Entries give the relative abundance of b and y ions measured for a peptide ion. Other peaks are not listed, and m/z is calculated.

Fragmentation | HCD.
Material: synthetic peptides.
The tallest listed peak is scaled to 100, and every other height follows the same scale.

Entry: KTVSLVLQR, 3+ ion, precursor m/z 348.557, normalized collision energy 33
175.119,47 [y(1)]  208.634,3 [y(3)(2+)]  230.150,4 [b(2)]  303.178,34 [y(2)]  329.218,4 [b(3)]
416.262,100 [y(3)]  515.330,24 [y(4)]  529.334,17 [b(5)]  628.403,3 [b(6)]  628.414,3 [y(5)]

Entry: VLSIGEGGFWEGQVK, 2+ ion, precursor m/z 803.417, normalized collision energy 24
147.113,8 [y(1)]  213.160,28 [b(2)]  246.181,7 [y(2)]  300.192,28 [b(3)]  374.240,1 [y(3)]
413.276,4 [b(4)]  431.261,15 [y(4)]  470.297,3 [b(5)]  560.304,11 [y(5)]  568.772,1 [y(10)(2+)]
597.283,12 [y(11)(2+)]  599.340,5 [b(6)]  653.825,23 [y(12)(2+)]  656.361,2 [b(7)]  697.341,39 [y(13)(2+)]
713.383,1 [b(8)]  746.383,16 [y(6)]  753.883,10 [y(14)(2+)]  860.451,3 [b(9)]  893.452,8 [y(7)]
950.473,17 [y(8)]  1007.495,53 [y(9)]  1046.531,1 [b(10)]  1136.537,22 [y(10)]  1175.573,5 [b(11)]
1193.559,100 [y(11)]  1232.595,1 [b(12)]  1306.643,14 [y(12)]  1360.653,2 [b(13)]  1393.675,38 [y(13)]
1459.722,3 [b(14)]  1506.759,1 [y(14)]

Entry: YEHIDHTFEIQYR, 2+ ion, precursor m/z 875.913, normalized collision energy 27
338.182,9 [y(2)]  430.172,69 [b(3)]  466.241,13 [y(3)]  543.256,18 [b(4)]  579.325,10 [y(4)]
658.283,26 [b(5)]  729.860,100 [y(11)(2+)]  795.342,8 [b(6)]  855.436,12 [y(6)]  896.390,8 [b(7)]
956.484,26 [y(7)]  1093.542,49 [y(8)]  1172.501,13 [b(9)]  1208.569,66 [y(9)]  1321.654,28 [y(10)]

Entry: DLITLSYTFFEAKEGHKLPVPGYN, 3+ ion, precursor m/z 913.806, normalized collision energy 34
133.061,4 [y(1)]  229.118,63 [b(2)]  296.124,7 [y(2)]  342.202,17 [b(3)]  353.146,3 [y(3)]
443.250,17 [b(4)]  444.253,3 [y(8)(2+)]  450.198,100 [y(4)]  549.267,3 [y(5)]  556.334,1 [b(5)]
643.366,1 [b(6)]  646.320,10 [y(6)]  705.380,1 [y(13)(2+)]  759.404,4 [y(7)]  769.902,3 [y(14)(2+)]
843.436,2 [y(15)(2+)]  887.499,3 [y(8)]  916.970,2 [y(16)(2+)]  967.494,3 [y(17)(2+)]  1024.557,2 [y(9)]
1049.026,3 [y(18)(2+)]  1081.579,3 [y(10)]  1092.542,8 [y(19)(2+)]  1149.084,4 [y(20)(2+)]  1199.608,8 [y(21)(2+)]
1210.621,2 [y(11)]  1256.150,2 [y(22)(2+)]  1409.754,2 [y(13)]

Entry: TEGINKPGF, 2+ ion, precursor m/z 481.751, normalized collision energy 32
166.086,97 [y(1)]  231.098,57 [b(2)]  288.119,23 [b(3)]  320.160,42 [y(3)]  399.211,32 [b(8)(2+)]
448.255,22 [y(4)]  562.298,36 [y(5)]  732.404,100 [y(7)]

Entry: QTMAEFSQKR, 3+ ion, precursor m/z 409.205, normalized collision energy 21
175.119,2 [y(1)]  230.114,3 [b(2)]  259.656,4 [y(4)(2+)]  303.214,2 [y(2)]  333.190,30 [y(5)(2+)]
397.711,34 [y(6)(2+)]  431.272,3 [y(3)]  433.230,100 [y(7)(2+)]  498.750,72 [y(8)(2+)]  518.305,8 [y(4)]
549.274,17 [y(9)(2+)]  561.234,1 [b(5)]  665.373,8 [y(5)]  794.416,3 [y(6)]  865.453,3 [y(7)]

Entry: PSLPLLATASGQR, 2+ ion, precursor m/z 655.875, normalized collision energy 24
175.119,5 [y(1)]  185.092,21 [b(2)]  298.176,39 [b(3)]  360.199,4 [y(3)]  395.229,3 [b(4)]
447.231,7 [y(4)]  507.291,47 [y(10)(2+)]  508.313,5 [b(5)]  518.268,10 [y(5)]  563.833,28 [y(11)(2+)]
619.316,22 [y(6)]  621.397,14 [b(6)]  690.353,34 [y(7)]  692.434,7 [b(7)]  803.437,17 [y(8)]
916.521,5 [y(9)]  1013.574,100 [y(10)]  1126.658,6 [y(11)]  1213.690,6 [y(12)]

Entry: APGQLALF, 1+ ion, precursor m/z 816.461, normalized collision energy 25
166.086,1 [y(1)]  169.097,3 [b(2)]  226.119,1 [b(3)]  279.170,3 [y(2)]  350.207,1 [y(3)]
354.177,32 [b(4)]  463.292,3 [y(4)]  467.261,69 [b(5)]  538.298,88 [b(6)]  591.350,3 [y(5)]
648.372,2 [y(6)]  651.382,100 [b(7)]  745.424,16 [y(7)]

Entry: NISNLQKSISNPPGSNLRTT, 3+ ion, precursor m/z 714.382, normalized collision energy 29
120.066,19 [y(1)]  221.113,12 [y(2)]  228.134,27 [b(2)]  315.166,7 [b(3)]  423.227,20 [y(8)(2+)]
471.754,100 [y(9)(2+)]  542.293,9 [b(5)]  543.301,5 [b(10)(2+)]  648.849,8 [b(12)(2+)]  736.397,10 [y(14)(2+)]
748.395,15 [y(7)]  800.426,12 [y(15)(2+)]  845.448,83 [y(8)]  885.479,7 [b(8)]  942.500,76 [y(9)]
957.506,36 [y(18)(2+)]  998.563,9 [b(9)]  1056.543,10 [y(10)]  1143.575,17 [y(11)]  1199.638,11 [b(11)]
1343.691,8 [y(13)]

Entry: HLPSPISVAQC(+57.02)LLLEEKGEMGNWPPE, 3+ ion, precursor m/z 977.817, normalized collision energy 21
245.113,7 [y(2)]  251.150,5 [b(2)]  342.166,100 [y(3)]  435.235,2 [b(4)]  528.245,7 [y(4)]
645.372,2 [b(6)]  699.310,3 [y(6)]  708.887,4 [b(13)(2+)]  765.429,2 [b(14)(2+)]  829.950,4 [b(15)(2+)]
830.350,2 [y(7)]  871.427,2 [y(15)(2+)]  902.509,4 [b(9)]  958.519,2 [b(17)(2+)]  1030.568,1 [b(10)]
1051.551,9 [b(19)(2+)]  1117.071,8 [b(20)(2+)]  1200.582,2 [y(21)(2+)]  1202.604,15 [b(22)(2+)]  1295.643,59 [b(23)(2+)]
1303.683,3 [b(12)]  1344.170,2 [b(24)(2+)]  1416.767,4 [b(13)]  1529.851,6 [b(14)]  1658.893,3 [b(15)]

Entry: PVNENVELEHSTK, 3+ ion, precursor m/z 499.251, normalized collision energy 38
147.113,44 [y(1)]  197.128,54 [b(2)]  236.629,12 [y(4)(2+)]  248.160,18 [y(2)]  311.171,64 [b(3)]
335.193,68 [y(3)]  357.693,14 [y(6)(2+)]  422.214,9 [y(7)(2+)]  440.214,78 [b(4)]  471.748,4 [y(8)(2+)]
472.251,92 [y(4)]  528.770,5 [y(9)(2+)]  554.257,100 [b(5)]  581.280,4 [b(10)(2+)]  601.294,62 [y(5)]
650.312,8 [y(11)(2+)]  653.325,35 [b(6)]  714.378,95 [y(6)]  782.368,9 [b(7)]  843.421,82 [y(7)]
942.489,22 [y(8)]  1056.532,16 [y(9)]  1185.575,6 [y(10)]

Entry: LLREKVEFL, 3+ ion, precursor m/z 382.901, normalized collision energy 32
132.102,100 [y(1)]  227.175,11 [b(2)]  279.170,14 [y(2)]  320.711,9 [b(5)(2+)]  370.245,12 [b(6)(2+)]
383.277,14 [b(3)]  434.766,17 [b(7)(2+)]  460.764,6 [y(7)(2+)]  508.300,11 [b(8)(2+)]  512.319,24 [b(4)]
640.414,44 [b(5)]  739.482,11 [b(6)]  868.525,24 [b(7)]

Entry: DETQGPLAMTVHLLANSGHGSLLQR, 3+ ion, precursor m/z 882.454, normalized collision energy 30
175.119,29 [y(1)]  245.077,36 [b(2)]  346.124,7 [b(3)]  531.205,8 [b(5)]  751.913,27 [y(14)(2+)]
801.447,10 [y(15)(2+)]  851.971,10 [y(16)(2+)]  867.480,9 [y(8)]  917.491,41 [y(17)(2+)]  953.010,28 [y(18)(2+)]
1058.078,66 [y(20)(2+)]  1068.554,8 [y(10)]  1086.589,100 [y(21)(2+)]  1139.592,29 [y(11)]  1201.142,8 [y(23)(2+)]
1252.676,20 [y(12)]  1365.760,9 [y(13)]

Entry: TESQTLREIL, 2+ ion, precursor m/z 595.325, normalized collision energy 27
132.102,11 [y(1)]  231.098,73 [b(2)]  245.186,7 [y(2)]  318.130,9 [b(3)]  374.229,1 [y(3)]
408.714,4 [b(7)(2+)]  436.764,1 [y(7)(2+)]  446.188,3 [b(4)]  473.235,46 [b(8)(2+)]  480.280,4 [y(8)(2+)]
529.777,8 [b(9)(2+)]  530.330,14 [y(4)]  544.801,1 [y(9)(2+)]  547.236,3 [b(5)]  643.414,17 [y(5)]
660.320,1 [b(6)]  744.461,38 [y(6)]  816.421,7 [b(7)]  872.520,16 [y(7)]  945.464,48 [b(8)]
959.552,100 [y(8)]  1058.548,11 [b(9)]  1088.595,2 [y(9)]